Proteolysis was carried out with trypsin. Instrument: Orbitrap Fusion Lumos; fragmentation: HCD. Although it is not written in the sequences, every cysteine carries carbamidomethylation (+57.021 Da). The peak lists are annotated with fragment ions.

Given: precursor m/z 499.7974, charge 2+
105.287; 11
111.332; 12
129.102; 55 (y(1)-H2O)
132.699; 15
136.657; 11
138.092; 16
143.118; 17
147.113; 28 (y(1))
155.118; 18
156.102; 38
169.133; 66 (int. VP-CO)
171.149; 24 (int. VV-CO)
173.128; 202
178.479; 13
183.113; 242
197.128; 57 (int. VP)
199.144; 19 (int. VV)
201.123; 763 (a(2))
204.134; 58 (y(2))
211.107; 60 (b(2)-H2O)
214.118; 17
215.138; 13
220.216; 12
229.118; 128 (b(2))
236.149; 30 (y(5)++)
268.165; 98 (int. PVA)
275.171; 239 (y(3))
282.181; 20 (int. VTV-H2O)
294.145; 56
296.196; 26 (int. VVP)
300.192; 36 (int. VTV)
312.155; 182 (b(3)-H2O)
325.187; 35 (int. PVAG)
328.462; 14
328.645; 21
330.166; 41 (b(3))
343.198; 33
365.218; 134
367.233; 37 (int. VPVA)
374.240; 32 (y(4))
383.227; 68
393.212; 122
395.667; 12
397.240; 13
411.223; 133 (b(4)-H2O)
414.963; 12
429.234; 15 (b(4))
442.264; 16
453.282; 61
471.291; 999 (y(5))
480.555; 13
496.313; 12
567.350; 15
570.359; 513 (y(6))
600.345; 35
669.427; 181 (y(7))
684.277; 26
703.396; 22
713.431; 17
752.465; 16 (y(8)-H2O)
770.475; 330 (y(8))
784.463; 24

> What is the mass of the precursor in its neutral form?
Computed: 997.580 Da. Method: (m/z − 1.00728) × 2.

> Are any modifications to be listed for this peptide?
No modification to report.

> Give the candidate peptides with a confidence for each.
EVTVVPVAGK, 99%

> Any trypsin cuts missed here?
Zero.

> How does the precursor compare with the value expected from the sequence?
The deviation from the calculated m/z of 499.7977 is -0.5 ppm.

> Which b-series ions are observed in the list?
b2, b3 and b4.

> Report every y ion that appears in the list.
y1, y2, y3, y4, y5, y6, y7 and y8.